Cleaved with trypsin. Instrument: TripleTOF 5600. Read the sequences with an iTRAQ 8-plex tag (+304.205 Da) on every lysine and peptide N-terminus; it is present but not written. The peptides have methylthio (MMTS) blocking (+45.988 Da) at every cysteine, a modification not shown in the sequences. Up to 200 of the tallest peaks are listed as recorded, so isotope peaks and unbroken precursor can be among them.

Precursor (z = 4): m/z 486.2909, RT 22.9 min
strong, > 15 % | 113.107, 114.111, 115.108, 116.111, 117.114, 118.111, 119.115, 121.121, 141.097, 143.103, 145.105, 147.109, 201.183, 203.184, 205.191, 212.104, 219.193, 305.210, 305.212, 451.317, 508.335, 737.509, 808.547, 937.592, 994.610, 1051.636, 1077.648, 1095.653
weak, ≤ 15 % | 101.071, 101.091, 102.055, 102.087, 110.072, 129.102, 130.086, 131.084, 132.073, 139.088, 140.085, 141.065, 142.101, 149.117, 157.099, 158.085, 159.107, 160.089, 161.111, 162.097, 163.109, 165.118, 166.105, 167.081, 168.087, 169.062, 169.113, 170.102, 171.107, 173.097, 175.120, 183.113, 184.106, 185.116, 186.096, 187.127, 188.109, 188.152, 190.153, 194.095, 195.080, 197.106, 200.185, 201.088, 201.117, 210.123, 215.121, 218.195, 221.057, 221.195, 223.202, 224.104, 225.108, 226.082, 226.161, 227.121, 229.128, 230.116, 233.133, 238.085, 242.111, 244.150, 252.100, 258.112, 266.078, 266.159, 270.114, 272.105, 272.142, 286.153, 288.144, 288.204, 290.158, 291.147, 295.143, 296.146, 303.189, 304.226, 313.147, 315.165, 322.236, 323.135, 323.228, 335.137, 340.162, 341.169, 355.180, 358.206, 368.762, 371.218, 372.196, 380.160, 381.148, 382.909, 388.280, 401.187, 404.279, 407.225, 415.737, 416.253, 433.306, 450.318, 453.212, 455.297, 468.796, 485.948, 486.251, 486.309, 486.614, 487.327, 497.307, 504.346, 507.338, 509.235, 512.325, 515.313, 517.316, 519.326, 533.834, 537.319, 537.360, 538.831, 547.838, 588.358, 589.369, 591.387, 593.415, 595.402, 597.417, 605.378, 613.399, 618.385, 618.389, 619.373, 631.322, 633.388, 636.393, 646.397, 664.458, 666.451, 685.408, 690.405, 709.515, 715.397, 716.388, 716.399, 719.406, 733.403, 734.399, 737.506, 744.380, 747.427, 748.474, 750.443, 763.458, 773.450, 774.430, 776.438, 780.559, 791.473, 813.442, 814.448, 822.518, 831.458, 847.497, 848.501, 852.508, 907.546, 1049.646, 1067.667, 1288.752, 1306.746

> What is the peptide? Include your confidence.
KAEGTPNQGK
Confidence in the match: 0.99

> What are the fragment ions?
451.317 → y1+ +K
226.161 → y1++
508.335 → y2+ +G
636.393 → y3+ +Q
750.443 → y4+ +N
847.497 → y5+ +P
737.509 → b1+ +K
808.547 → b2+ +A
937.592 → b3+ +E
994.610 → b4+ +G
1095.653 → b5+ +T
1306.746 → b7+ +PN
433.306 → y1-H2O+
618.385 → y3-H2O+
619.373 → y3-NH3+
733.403 → y4-NH3+
415.737 → y5-NH3++
1077.648 → b5-H2O+
1288.752 → b7-H2O+
709.515 → a1+
780.559 → a2+
1067.667 → a5+
313.147 → int TPN
340.162 → int PNQ
101.071 → immonium Q
102.055 → immonium E
305.212 → tag ion
113.107 → reporter ion
114.111 → reporter ion
115.108 → reporter ion
116.111 → reporter ion
117.114 → reporter ion
118.111 → reporter ion
119.115 → reporter ion
121.121 → reporter ion

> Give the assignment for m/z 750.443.
m/z 750.443 represents y4+, namely the last 4 residues (NQGK), charge 1+.

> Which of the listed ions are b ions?
b1, b2, b3, b4, b5 and b7.

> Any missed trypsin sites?
1, namely after K1.

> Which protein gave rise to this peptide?
Ribosome-binding protein 1 (RRBP1, Q9P2E9), residues 221 to 230.